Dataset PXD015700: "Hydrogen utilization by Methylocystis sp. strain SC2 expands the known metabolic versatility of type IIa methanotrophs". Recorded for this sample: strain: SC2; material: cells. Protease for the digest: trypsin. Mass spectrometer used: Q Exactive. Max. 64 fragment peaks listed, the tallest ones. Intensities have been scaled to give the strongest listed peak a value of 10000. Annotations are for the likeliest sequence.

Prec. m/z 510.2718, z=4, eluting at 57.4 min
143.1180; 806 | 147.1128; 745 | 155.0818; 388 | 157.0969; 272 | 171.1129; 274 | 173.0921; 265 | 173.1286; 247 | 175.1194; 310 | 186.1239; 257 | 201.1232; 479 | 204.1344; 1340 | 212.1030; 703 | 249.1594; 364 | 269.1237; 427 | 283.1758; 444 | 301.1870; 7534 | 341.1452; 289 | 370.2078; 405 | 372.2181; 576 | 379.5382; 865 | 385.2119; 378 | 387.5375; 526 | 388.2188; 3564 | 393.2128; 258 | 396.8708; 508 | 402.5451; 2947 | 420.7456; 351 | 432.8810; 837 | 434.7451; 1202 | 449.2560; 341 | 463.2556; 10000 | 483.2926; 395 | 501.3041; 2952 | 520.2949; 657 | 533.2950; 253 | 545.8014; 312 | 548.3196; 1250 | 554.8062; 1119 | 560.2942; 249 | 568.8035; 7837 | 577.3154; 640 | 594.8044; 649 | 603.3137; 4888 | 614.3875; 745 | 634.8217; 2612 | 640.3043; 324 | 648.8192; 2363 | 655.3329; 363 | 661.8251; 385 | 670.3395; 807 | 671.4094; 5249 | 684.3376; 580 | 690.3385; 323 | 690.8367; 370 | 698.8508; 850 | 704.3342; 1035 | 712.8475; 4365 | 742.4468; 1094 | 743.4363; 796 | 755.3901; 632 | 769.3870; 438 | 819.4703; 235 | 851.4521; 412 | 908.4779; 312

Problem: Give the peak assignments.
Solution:
- int GI-28, 143.1180
- y1, 147.1128
- int GP, 155.0818
- int VG, 157.0969
- int GI, 171.1129
- int IS-28, 173.1286
- y2-18, 186.1239
- int IS, 201.1232
- y2, 204.1344
- int PN, 212.1030
- int GPN, 269.1237
- y3-18, 283.1758
- y3, 301.1870
- y4-18, 370.2078
- b10^3, 379.5382
- b6^2, 385.2119
- y4, 388.2188
- b11^3, 432.8810
- b7^2, 434.7451
- b8^2, 463.2556
- y5-18, 483.2926
- y5, 501.3041
- b10-17^2, 560.2942
- b10^2, 568.8035
- y6, 614.3875
- b11-17^2, 640.3043
- b11^2, 648.8192
- y7, 671.4094
- b12^2, 684.3376
- b13-17^2, 704.3342
- b13^2, 712.8475
- y8, 742.4468
- b14^2, 769.3870
- b7-17, 851.4521
- b8-17, 908.4779

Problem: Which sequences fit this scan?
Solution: DRRPMLVGPNC(cam)AGIISPGK, 99%

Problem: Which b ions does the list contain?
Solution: b6, b7, b8, b10, b11, b12, b13 and b14.

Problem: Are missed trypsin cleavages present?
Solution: 1 missed: after R2.